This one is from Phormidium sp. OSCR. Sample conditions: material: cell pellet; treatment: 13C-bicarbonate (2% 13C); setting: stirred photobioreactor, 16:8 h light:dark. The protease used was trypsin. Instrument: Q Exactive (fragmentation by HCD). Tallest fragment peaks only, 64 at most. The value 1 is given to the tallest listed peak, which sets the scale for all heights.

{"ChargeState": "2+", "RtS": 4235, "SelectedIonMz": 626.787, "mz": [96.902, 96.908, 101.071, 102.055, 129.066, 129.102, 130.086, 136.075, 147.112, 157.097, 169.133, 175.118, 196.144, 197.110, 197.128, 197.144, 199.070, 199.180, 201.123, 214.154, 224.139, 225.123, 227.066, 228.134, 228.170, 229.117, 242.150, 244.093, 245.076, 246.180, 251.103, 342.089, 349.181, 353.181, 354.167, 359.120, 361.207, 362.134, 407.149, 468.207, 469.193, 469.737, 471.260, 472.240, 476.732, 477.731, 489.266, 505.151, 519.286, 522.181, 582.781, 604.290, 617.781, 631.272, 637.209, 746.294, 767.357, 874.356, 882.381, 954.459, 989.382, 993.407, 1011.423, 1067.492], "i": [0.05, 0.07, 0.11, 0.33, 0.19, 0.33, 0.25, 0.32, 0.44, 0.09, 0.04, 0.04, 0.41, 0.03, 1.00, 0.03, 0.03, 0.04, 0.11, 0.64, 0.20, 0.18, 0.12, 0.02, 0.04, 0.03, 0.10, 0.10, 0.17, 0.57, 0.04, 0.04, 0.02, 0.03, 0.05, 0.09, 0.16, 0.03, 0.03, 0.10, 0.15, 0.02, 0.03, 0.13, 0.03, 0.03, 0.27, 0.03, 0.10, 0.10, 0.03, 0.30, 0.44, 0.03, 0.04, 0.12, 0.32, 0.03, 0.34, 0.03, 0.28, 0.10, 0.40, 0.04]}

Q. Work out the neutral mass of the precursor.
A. That works out to 1251.559 Da: (m/z − 1.00728) × 2.

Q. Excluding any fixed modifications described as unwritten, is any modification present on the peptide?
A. No modification to report.

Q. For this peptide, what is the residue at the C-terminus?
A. K, that is, lysine.

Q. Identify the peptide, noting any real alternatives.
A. QIEDYDQDVK
Probability correct: 99%
Not ruled out: none

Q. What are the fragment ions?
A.
m/z 147.112: y1
m/z 246.180: y2
m/z 361.207: y3
m/z 489.266: y4
m/z 604.290: y5
m/z 767.357: y6
m/z 882.381: y7
m/z 1011.423: y8
m/z 242.150: b2
m/z 129.102: y1-H2O
m/z 130.086: y1-NH3
m/z 228.170: y2-H2O
m/z 471.260: y4-H2O
m/z 472.240: y4-NH3
m/z 993.407: y8-H2O
m/z 224.139: b2-H2O
m/z 225.123: b2-NH3
m/z 353.181: b3-H2O
m/z 354.167: b3-NH3
m/z 468.207: b4-H2O
m/z 469.193: b4-NH3
m/z 631.272: b5-H2O
m/z 746.294: b6-H2O
m/z 874.356: b7-H2O
m/z 989.382: b8-H2O
m/z 101.071: a1
m/z 214.154: a2
m/z 617.781: parent-H2O++
m/z 227.066: internal-ED-H2O
m/z 244.093: internal-DQ
m/z 245.076: internal-ED
m/z 359.120: internal-DQD
m/z 522.181: internal-DYDQ
m/z 102.055: imm. E
m/z 136.075: imm. Y

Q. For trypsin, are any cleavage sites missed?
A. Zero.